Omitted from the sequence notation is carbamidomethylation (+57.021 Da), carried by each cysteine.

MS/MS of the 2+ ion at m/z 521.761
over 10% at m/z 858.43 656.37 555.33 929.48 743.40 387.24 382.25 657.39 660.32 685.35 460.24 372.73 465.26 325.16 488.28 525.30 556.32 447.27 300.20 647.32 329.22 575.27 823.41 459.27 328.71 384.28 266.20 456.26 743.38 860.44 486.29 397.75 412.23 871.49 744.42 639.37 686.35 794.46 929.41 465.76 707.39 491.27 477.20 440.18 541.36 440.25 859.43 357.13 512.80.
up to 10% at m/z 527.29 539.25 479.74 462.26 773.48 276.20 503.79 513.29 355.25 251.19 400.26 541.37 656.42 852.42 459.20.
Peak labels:
- y5, 555.33
- y6, 656.37
- y6²⁺, 328.71
- y7, 743.40
- y8, 858.43
- y9, 929.48
- y9²⁺, 465.26
- b3, 300.20
- b4, 387.24
- b5, 488.28
- b7, 660.32
- y2-H2O, 266.20
- y6-NH3, 639.37
- b6-H2O, 527.29
- p-H2O²⁺, 512.80
- y5+i, 556.32
- y7+i, 744.42
- y8+i, 859.43
Proposed peptide: LADSTGDVKH
Confidence: 99%
Chemical formula: C43H71N13O17 | Monoisotopic mass: 1041.5091 Da | Backbone bonds with an ion: 6 of 9 | Taxon: Saccharomyces cerevisiae | Precursor neutral mass: 1041.507 Da | Specificity: one end was not made by the enzyme

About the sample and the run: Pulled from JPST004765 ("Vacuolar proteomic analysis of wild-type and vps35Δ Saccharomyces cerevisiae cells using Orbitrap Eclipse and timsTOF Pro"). Sample origin: Saccharomyces cerevisiae. Label-free proteomics of vacuoles isolated from wild-type and vps35Δ (retromer-deficient) Saccharomyces cerevisiae BY4741 cells harvested at stationary phase. The aim is to identify retromer cargoes that accumulate on vacuoles when retromer fails and that promote vacuolar membrane curvature linked to lipid droplet degradation. Recorded for this sample: strain: BY4741; material: isolated vacuoles; genotype: wild type; time: stationary phase. Digestion: trypsin. Fragment m/z values are accurate only to about 0.5.